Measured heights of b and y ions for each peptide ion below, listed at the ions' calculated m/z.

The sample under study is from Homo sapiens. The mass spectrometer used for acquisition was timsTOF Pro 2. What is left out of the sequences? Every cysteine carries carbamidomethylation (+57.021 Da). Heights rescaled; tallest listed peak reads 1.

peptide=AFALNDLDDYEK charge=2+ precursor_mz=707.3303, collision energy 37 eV
290.150=0.77 b3
554.246=0.85 y4
669.273=0.41 y5
782.357=0.13 y6
897.384=1.00 y7
1011.427=0.98 y8
1124.511=0.58 y9
1195.548=0.34 y10

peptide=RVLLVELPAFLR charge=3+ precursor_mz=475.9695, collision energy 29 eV
302.184=0.61 y5(2+)
369.261=0.21 b3
435.271=0.35 y3
482.345=0.65 b4
506.309=1.00 y4
581.413=0.70 b5
603.361=0.94 y5
710.456=0.74 b6
716.445=0.56 y6
823.540=0.32 b7
845.488=0.40 y7
944.556=0.33 y8

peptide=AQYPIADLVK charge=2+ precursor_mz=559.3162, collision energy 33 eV
359.265=0.46 y3
474.292=0.84 y4
545.329=0.12 y5
644.340=0.33 b6
658.413=0.56 y6
755.466=1.00 y7
918.529=0.61 y8

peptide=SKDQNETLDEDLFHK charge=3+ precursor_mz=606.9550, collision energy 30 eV
331.161=0.41 b3
351.656=0.67 b6(2+)
402.180=0.42 b7(2+)
452.214=0.57 y7(2+)
459.220=0.21 b4
544.324=0.46 y4
573.263=0.19 b5
659.351=0.48 y5
702.305=0.37 b6
768.347=0.28 b13(2+)
788.394=0.34 y6
802.365=0.53 y13(2+)
803.353=0.39 b7
866.413=0.20 y14(2+)
903.421=1.00 y7
916.437=0.18 b8
1016.505=0.21 y8
1031.464=0.21 b9
1117.552=0.57 y9
1246.595=0.09 y10
1535.686=0.28 b13

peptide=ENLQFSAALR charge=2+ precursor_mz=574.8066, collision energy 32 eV
357.177=0.78 b3
359.240=0.61 y3
430.277=0.36 y4
485.235=0.53 b4
517.309=0.81 y5
664.378=1.00 y6
792.436=0.48 y7
905.520=0.22 y8

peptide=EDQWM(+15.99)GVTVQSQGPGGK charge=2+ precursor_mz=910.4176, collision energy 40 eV
204.134=0.70 y2
543.289=0.64 y6
630.321=1.00 y7
706.250=0.69 b5
758.379=0.48 y8
862.340=0.67 b7
958.495=0.36 y10
963.388=0.27 b8
1062.456=0.86 b9
1114.585=0.52 y12
1190.515=0.45 b10
1261.620=0.41 y13
1405.605=0.35 b12
1447.700=0.65 y14

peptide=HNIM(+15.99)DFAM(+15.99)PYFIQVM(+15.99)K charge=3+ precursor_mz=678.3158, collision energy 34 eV
314.131=0.62 b5(2+)
423.184=0.36 b7(2+)
496.702=0.44 b8(2+)
521.275=0.21 y4
521.276=1.00 y8(2+)
626.760=0.72 b10(2+)
627.255=0.20 b5
634.359=0.36 y5
774.324=0.40 b6
781.428=0.27 y6
845.361=0.94 b7
944.491=0.41 y7
992.396=0.33 b8
1041.544=0.28 y8
1188.579=0.25 y9
1406.685=0.49 y11